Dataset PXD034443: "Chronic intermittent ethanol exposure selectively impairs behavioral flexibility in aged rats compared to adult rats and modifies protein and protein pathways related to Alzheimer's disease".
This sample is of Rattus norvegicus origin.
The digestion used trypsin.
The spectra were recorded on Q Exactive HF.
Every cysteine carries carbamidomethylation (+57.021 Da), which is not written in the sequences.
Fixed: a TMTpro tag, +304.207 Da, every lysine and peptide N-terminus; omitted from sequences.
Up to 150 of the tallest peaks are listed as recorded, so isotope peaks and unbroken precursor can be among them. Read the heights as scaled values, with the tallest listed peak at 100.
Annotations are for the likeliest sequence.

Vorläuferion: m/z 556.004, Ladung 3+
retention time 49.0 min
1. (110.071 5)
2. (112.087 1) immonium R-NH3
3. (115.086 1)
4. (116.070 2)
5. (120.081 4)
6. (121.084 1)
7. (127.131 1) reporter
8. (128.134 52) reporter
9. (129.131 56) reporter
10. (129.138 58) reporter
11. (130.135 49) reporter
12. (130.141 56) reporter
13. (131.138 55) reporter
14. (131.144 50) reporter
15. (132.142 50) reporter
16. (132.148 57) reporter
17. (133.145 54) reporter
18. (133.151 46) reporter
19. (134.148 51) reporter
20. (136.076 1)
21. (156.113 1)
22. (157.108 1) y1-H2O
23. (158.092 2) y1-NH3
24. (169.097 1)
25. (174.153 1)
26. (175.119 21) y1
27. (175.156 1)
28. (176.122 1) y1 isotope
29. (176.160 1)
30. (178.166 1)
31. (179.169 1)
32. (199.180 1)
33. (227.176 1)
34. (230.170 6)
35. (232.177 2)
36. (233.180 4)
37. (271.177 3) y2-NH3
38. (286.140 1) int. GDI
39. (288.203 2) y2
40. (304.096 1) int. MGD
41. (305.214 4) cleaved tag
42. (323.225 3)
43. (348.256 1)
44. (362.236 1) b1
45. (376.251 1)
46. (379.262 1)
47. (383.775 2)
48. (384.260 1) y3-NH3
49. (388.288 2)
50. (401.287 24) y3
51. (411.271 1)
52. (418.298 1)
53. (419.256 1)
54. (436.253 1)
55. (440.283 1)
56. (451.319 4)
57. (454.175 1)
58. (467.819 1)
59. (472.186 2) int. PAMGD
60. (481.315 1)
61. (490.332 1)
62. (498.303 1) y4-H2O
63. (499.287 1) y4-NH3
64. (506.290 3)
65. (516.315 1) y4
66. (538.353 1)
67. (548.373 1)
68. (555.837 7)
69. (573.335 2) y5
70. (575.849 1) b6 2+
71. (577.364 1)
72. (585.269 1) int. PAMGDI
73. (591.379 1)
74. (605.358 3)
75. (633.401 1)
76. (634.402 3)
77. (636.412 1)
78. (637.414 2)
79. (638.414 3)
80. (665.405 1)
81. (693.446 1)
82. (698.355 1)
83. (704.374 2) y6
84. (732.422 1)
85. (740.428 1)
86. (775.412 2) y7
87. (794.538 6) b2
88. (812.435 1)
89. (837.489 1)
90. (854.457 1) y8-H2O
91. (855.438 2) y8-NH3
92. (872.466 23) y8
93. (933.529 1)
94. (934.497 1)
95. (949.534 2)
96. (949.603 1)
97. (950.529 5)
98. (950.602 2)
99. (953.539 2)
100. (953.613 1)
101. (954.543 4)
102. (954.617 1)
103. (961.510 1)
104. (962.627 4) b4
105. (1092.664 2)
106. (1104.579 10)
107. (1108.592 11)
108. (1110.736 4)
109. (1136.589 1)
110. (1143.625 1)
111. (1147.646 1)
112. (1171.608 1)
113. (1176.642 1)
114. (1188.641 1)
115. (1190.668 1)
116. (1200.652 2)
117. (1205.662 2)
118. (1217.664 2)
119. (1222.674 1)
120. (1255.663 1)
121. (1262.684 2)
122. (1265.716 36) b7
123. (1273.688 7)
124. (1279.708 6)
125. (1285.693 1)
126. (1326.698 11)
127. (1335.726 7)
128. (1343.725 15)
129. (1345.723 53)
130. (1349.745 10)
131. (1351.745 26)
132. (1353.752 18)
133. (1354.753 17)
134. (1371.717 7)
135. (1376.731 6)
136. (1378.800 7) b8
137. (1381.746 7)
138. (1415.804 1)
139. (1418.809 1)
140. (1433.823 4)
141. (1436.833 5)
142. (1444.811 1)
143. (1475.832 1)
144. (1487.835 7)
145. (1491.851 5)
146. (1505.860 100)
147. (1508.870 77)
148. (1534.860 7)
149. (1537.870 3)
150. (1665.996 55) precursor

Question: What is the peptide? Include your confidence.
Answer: {"GKPAMGDIIR": "99%"}

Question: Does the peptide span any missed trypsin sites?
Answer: Missed cleavages: none.